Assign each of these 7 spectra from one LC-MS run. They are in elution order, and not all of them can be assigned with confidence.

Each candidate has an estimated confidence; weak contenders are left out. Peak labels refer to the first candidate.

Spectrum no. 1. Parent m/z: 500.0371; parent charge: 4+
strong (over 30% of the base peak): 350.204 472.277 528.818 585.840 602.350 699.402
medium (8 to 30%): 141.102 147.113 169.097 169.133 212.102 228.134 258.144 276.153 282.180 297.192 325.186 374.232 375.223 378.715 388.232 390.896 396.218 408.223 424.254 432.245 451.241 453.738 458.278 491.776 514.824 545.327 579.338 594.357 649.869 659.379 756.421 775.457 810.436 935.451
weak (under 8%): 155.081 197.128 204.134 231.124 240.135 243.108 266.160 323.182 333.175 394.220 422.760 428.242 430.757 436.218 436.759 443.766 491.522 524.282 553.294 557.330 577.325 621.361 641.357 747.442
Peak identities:
  699.402 y7
  472.277 b8 2+
  528.818 b9 2+
  602.350 y6
  585.840 b10 2+
  350.204 y7 2+
  775.457 b6
  169.097 int. PA
  325.186 int. PGGI
  141.102 int. PA-CO
  212.102 int. PGG
  375.223 y3
  388.232 b6 2+
  228.134 int. LN
  258.144 y2-H2O
  649.869 b11 2+
  276.153 y2
  147.113 y1
  579.338 b4
  169.133 int. PV-CO
  424.254 int. PGGIV
  545.327 y5
  810.436 y8-NH3
  451.241 b3
  282.180 int. PAL
  390.896 b10 3+
  323.182 b2
  553.294 int. PGGIVE
  641.357 b11-NH3 2+
  428.242 b7-NH3 2+
  436.759 b7 2+
  197.128 int. PV
  524.282 int. PALNQ
  155.081 int. PG
  394.220 int. HQK
  243.108 int. NQ
  577.325 b10-NH3 2+
Putative IDs:
1) (+57.02)-KHQKPVPALNQPGGIVEK (doubtful)
2) KH(+57.02)QKPVPALNQPGGIVEK (doubtful)
3) K(+57.02)HQKPVPALNQPGGIVEK (doubtful)
4) KHQK(+57.02)PVPALNQPGGIVEK (doubtful)
Too few site-determining ions to place the modification firmly.

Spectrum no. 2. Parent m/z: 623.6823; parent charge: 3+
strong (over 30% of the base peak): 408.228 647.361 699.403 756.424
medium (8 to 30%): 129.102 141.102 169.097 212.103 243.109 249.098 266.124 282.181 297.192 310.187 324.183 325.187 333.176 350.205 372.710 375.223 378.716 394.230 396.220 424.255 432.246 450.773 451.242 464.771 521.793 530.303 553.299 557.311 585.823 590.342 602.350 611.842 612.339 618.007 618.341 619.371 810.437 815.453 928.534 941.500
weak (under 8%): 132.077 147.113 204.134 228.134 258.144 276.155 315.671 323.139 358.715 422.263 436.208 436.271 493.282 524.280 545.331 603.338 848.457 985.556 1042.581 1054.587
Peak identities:
  699.403 y7
  647.361 b5
  408.228 b7 2+
  325.187 int. PGGI
  169.097 int. PA
  266.124 b2
  618.341 precursor-NH3 3+ 13C
  585.823 b10 2+
  941.500 y9
  815.453 b7
  602.350 y6
  464.771 b8 2+
  618.007 precursor-NH3 3+
  141.102 int. PA-CO
  212.103 int. PGG
  375.223 y3
  451.242 b3
  928.534 b8
  553.299 int. PGGIVE
  350.205 y7 2+
  424.255 int. PGGIV
  810.437 y8-NH3
  521.793 b9 2+
  612.339 y12 2+ 13C
  611.842 y12 2+
  243.109 int. NQ
  129.102 y1-H2O
  282.181 int. PAL
  324.183 b5 2+
  372.710 b6 2+
  619.371 a5
  249.098 b2-NH3
  228.134 int. LN
  258.144 y2-H2O
  1042.581 b9
  276.155 y2
  524.280 int. PALNQ
  147.113 y1
  315.671 b5-NH3 2+
  545.331 y5
  1054.587 y10
Putative IDs:
1) HQK(+57.02)PVPALNQPGGIVEK (fairly confident)
Matched intensity: 71%
Backbone bonds with an ion: 13 of 16

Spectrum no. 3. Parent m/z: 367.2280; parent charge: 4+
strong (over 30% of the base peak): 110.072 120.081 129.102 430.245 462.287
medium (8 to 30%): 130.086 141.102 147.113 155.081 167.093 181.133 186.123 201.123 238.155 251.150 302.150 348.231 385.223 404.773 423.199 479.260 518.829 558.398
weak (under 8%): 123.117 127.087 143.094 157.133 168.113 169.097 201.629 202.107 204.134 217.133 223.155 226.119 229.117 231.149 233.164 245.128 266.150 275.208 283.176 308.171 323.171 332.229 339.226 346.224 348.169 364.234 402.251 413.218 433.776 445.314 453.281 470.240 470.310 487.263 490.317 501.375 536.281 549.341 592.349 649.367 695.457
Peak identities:
  120.081 F immonium
  462.287 y7 2+
  129.102 y1-H2O
  430.245 b4
  110.072 H immonium
  147.113 y1
  348.231 y5 2+
  130.086 y1-NH3
  201.123 int. ID-CO
  155.081 int. GP
  251.150 int. LH
  558.398 y4
  518.829 y8 2+
  186.123 b2
  404.773 y6 2+
  479.260 int. IDLH
  302.150 int. GPF
  127.087 int. GP-CO
  332.229 y2
  169.097 b2-NH3
  445.314 y3
  245.128 int. PF
  283.176 b3
  695.457 y5
  217.133 int. PF-CO
  413.218 b4-NH3
  364.234 int. LHL
  223.155 int. LH-CO
  346.224 y8 3+
  453.281 y7-H2O 2+
  229.117 int. ID
  168.113 b2-H2O
  402.251 a4
  266.150 b3-NH3
Putative IDs:
1) KGPFIDLHLLK(+57.02)K (leaning)

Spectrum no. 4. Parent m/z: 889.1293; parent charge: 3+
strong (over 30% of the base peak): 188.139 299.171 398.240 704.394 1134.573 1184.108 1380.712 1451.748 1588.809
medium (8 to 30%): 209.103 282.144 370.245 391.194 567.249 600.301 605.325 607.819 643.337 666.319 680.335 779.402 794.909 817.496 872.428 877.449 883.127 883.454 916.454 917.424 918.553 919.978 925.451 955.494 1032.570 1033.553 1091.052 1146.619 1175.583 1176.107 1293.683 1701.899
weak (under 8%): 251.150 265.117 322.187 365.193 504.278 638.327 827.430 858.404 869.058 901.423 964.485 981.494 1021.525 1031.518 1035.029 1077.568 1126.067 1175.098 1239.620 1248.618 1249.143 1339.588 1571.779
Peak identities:
  299.171 b2
  1184.108 y22 2+
  1588.809 y14
  1134.573 y21 2+
  704.394 y6
  1380.712 y12
  398.240 b3
  1451.748 y13
  1033.553 y19 2+
  883.454 precursor-NH3 3+
  605.325 y5
  1146.619 y10
  282.144 b2-NH3
  1032.570 y9
  794.909 y14 2+
  1293.683 y11
  209.103 int. AH
  1701.899 y15
  391.194 y3
  919.978 y16 2+
  955.494 y17 2+
  1091.052 y20 2+
  643.337 b12 2+
  883.127 precursor-H2O 3+
  607.819 b11 2+
  600.301 b5
  1175.583 y22-NH3 2+
  370.245 a3
  964.485 b9
  1239.620 y23-NH3 2+
  504.278 y4
  251.150 int. HI
  1571.779 y14-NH3
  1126.067 y21-NH3 2+
  981.494 b18 2+
  365.193 int. GVAH
  322.187 int. AHI
  1175.098 y22-H2O 2+
  1077.568 b10
  827.430 b8
Putative IDs:
1) K(+42.01)QVSDGVAHIHASFNNTIVTITDR (fairly confident)
Matched intensity: 72%
Backbone bonds with an ion: 17 of 23

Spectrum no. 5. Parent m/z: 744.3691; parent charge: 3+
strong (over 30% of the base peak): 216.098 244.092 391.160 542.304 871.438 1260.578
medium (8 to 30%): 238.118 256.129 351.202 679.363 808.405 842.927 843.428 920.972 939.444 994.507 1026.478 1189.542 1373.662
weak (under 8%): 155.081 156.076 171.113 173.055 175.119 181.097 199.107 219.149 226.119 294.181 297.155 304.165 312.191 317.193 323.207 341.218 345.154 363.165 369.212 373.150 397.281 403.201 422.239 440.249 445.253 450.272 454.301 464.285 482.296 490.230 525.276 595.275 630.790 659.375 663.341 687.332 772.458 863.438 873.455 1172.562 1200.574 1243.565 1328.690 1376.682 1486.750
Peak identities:
  244.092 b2
  216.098 a2
  871.438 y17 2+
  391.160 b3
  1260.578 y12
  542.304 y6
  1189.542 y11
  1026.478 y10
  920.972 y18 2+
  843.428 y16 2+ 13C
  994.507 y19 2+
  679.363 y7
  842.927 y16 2+
  1373.662 y13
  939.444 y9
  238.118 int. GPT-H2O
  256.129 int. GPT
  808.405 y8
  369.212 int. GPTL
  687.332 y13 2+
  181.097 int. PT-H2O
  294.181 int. PTL-H2O
  630.790 y12 2+
  373.150 b3-H2O
  490.230 b4
  312.191 int. PTL
  199.107 int. PT
  175.119 y1
  155.081 int. GP
  173.055 b1
  1486.750 y14
  363.165 a3
  525.276 y6-NH3
  595.275 y11 2+
  317.193 y3
  297.155 int. PGAA
  659.375 int. PTLIAY
  445.253 y5
  226.119 int. PGA
  304.165 int. FVG
  663.341 y19 3+
  171.113 int. PT-CO
Putative IDs:
1) (+57.02)-DAFVGPTLIAYSMEHPGAAAR (tentative)
2) D(+57.02)AFVGPTLIAYSMEHPGAAAR (doubtful)
Too few site-determining ions to place the modification firmly.

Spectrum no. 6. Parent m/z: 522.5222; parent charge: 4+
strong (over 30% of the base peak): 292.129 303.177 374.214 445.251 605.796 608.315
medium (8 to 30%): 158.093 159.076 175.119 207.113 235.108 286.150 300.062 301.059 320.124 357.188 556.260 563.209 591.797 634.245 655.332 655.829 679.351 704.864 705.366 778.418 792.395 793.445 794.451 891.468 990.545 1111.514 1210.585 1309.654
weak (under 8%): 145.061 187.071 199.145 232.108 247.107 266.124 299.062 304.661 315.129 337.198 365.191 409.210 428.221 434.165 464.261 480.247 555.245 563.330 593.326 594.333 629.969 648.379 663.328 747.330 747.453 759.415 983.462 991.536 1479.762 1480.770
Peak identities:
  374.214 y4
  445.251 y5
  303.177 y3
  292.129 a2
  608.315 y6
  605.796 b10 2+
  679.351 y7
  655.829 b11 2+ 13C
  655.332 b11 2+
  556.260 b9 2+
  1210.585 b10
  1309.654 b11
  175.119 y1
  320.124 b2
  207.113 int. AY-CO
  1111.514 b9
  705.366 b12 2+ 13C
  704.864 b12 2+
  158.093 y1-NH3
  235.108 int. AY
  634.245 b5
  286.150 y3-NH3
  357.188 y4-NH3
  563.209 b4
  778.418 y8
  983.462 b8
  464.261 int. VHQV
  365.191 int. VHQ
  304.661 y6 2+
  434.165 b3
  145.061 a1
  266.124 int. HQ
  428.221 y5-NH3
  1480.770 b13 13C
  199.145 int. VV
  315.129 int. NEA
  1479.762 b13
  747.330 b6
Putative IDs:
1) (+57.02)-DFNEALVHQVVVAYAAGAR (tentative)
2) D(+57.02)FNEALVHQVVVAYAAGAR (doubtful)
Too few site-determining ions to place the modification firmly.

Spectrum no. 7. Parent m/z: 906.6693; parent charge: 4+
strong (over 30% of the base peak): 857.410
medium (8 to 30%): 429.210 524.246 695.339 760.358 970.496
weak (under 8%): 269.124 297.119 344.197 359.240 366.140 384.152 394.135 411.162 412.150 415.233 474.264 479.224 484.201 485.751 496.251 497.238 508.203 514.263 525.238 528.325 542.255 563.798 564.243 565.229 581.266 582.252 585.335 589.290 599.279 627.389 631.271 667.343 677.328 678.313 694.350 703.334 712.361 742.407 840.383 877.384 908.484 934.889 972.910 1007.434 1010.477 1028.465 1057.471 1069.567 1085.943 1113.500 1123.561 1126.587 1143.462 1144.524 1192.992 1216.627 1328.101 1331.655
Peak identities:
  857.410 y6
  429.210 y6 2+
  970.496 y7
  524.246 b5-H2O
  542.255 b5
  485.751 y7 2+
  840.383 y6-NH3
  514.263 y8 2+
Putative IDs:
1) AINENEC(+57.02)LTC(+57.02)DFEYYRTNRFGINELYYR (doubtful)

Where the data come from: Conditions of this sample: method: data-dependent acquisition. Protein digestion was performed with trypsin. Note that fragmentation was by HCD.